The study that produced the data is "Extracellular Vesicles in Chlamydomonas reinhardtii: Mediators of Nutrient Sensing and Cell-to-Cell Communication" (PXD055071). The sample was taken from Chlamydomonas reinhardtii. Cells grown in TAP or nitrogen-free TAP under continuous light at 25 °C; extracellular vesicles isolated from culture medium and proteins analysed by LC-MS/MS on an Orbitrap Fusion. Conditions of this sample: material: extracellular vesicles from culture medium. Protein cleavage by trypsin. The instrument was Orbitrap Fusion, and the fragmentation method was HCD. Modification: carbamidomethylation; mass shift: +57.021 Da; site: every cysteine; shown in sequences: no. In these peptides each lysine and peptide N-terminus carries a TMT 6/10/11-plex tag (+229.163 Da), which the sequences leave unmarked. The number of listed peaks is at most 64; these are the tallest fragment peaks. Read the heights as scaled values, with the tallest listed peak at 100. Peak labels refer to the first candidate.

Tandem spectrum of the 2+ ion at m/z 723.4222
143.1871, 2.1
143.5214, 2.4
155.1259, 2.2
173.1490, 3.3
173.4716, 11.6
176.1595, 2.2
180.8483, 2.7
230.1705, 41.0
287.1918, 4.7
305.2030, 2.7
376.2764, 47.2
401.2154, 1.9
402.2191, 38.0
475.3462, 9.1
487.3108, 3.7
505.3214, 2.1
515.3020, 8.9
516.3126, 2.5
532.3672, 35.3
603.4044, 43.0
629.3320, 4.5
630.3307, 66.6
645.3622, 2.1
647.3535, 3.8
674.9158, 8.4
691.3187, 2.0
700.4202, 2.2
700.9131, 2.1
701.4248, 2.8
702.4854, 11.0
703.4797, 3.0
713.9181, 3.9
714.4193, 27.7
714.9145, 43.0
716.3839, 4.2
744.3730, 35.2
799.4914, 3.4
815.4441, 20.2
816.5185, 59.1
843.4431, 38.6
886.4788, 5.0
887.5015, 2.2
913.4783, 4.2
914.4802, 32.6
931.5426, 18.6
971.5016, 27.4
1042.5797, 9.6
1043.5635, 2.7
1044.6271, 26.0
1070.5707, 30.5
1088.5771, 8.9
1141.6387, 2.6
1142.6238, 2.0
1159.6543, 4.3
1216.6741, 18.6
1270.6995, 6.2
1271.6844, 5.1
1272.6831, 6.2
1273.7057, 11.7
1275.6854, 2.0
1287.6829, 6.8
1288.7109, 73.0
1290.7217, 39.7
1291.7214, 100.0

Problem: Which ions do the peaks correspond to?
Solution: 376.2764 y1, 475.3462 y2, 532.3672 y3, 603.4044 y4, 816.5185 y6, 931.5426 y7, 1044.6271 y8, 1159.6543 y9, 287.1918 b1, 402.2191 b2, 515.3020 b3, 630.3307 b4, 744.3730 b5, 843.4431 b6, 914.4802 b7, 971.5016 b8, 1070.5707 b9, 799.4914 y6-NH3, 1141.6387 y9-H2O, 1142.6238 y9-NH3, 487.3108 a3, 716.3839 a5, 815.4441 a6, 886.4788 a7, 1042.5797 a9, 714.4193 precursor-H2O++, 714.9145 precursor-NH3++, 230.1705 intact tag

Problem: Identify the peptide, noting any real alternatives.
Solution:
1. GDLDNVAGVK: 0.99

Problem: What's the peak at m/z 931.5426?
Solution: mz=931.5426; ion=y7; description=the last 7 residues (DNVAGVK), charge 1+